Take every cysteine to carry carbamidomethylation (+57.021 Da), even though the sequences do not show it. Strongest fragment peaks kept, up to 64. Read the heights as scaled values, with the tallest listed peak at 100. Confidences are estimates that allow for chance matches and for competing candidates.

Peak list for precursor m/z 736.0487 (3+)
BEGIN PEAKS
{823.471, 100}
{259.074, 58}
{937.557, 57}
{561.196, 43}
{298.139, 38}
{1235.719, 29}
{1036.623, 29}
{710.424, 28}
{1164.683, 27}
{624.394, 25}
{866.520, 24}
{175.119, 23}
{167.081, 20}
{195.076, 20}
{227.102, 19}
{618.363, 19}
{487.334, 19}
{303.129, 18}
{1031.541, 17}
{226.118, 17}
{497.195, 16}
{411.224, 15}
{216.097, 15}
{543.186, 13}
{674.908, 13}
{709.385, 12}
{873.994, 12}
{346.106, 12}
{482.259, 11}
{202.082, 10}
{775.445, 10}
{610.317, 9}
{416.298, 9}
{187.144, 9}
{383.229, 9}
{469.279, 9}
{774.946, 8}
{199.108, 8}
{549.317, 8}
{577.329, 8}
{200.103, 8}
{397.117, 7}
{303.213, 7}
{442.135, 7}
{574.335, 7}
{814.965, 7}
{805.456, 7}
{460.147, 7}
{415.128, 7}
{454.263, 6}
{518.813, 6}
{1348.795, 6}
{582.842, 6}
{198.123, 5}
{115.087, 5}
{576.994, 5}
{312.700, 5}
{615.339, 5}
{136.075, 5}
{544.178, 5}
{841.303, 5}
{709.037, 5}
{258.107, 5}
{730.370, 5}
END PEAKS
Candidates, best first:
- [-17.0265]-QM[+15.9949]SNTPEALAQVAELHALKR, probability 99%
Mods: cyclisation to pyroglutamate on the N-terminus and oxidation on M2 | Error: +1.4 ppm | Bonds covered: 17 of 19
Ions assigned: y15^2 at 823.471, b2 at 259.074, y8 at 937.557, b5 at 561.196, int. PEA at 298.139, y11 at 1235.719, y9 at 1036.623, y13^2 at 710.424, y10 at 1164.683, y5 at 624.394, y7 at 866.520, y1 at 175.119, b2-CH4SO at 195.076, int. PE at 227.102, y11^2 at 618.363, y4 at 487.334, int. SNT at 303.129, b5-CH4SO at 497.195, int. PEAL at 411.224, int. NT at 216.097, b5-H2O at 543.186, y12^2 at 674.908, y16^2 at 873.994, b3 at 346.106, int. PEALA at 482.259, int. SN at 202.082, y14^2 iso1 at 775.445, int. PEALAQ at 610.317, y3 at 416.298, y8^2 at 469.279, y14^2 at 774.946, int. TP at 199.108, int. AQ at 200.103, y2 at 303.213, b4-H2O at 442.135, y10-NH3^2 at 574.335, y15-NH3^2 at 814.965, b4 at 460.147, y9^2 at 518.813, y12 at 1348.795, y10^2 at 582.842, y5^2 at 312.700, b8-NH3 at 841.303, p-NH3^3 at 730.370

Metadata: The digestion used trypsin. Note that the data were acquired on Q Exactive with HCD fragmentation.